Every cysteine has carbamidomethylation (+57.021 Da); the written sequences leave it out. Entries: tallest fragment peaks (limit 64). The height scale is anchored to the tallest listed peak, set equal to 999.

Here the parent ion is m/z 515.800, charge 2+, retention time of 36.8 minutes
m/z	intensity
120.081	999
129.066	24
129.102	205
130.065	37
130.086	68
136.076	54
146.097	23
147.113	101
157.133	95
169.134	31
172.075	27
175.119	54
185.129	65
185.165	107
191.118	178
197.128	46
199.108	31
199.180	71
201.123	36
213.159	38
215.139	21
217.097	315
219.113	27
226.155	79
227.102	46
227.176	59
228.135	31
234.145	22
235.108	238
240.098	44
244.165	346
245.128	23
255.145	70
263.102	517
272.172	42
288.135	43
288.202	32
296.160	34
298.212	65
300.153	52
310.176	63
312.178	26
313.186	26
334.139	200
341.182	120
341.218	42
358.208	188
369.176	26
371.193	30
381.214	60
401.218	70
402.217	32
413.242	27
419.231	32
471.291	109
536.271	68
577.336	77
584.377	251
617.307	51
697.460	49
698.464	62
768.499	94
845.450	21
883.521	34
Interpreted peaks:
m/z 120.081: imm. F
m/z 129.102: y1-H2O
m/z 130.086: y1-NH3
m/z 147.113: y1
m/z 157.133: AI-CO internal
m/z 185.129: AI internal
m/z 199.180: IL-CO internal
m/z 226.155: y2-H2O
m/z 227.176: IL internal
m/z 228.135: IN internal
m/z 235.108: a2
m/z 244.165: y2
m/z 263.102: b2
m/z 298.212: AIL internal
m/z 300.153: DAI internal
m/z 334.139: b3
m/z 341.182: y3-NH3
m/z 341.218: LIN internal
m/z 358.208: y3
m/z 413.242: DAIL internal
m/z 471.291: y4
m/z 584.377: y5
m/z 697.460: y6
m/z 768.499: y7
m/z 883.521: y8
Putative peptide: FDAILINPK [confident]
Molecular formula: C49H79N11O13
Share of listed intensity explained: 67%
Precursor neutral mass: 1029.585 Da

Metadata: The specimen is from Homo sapiens. The fragmentation method was HCD.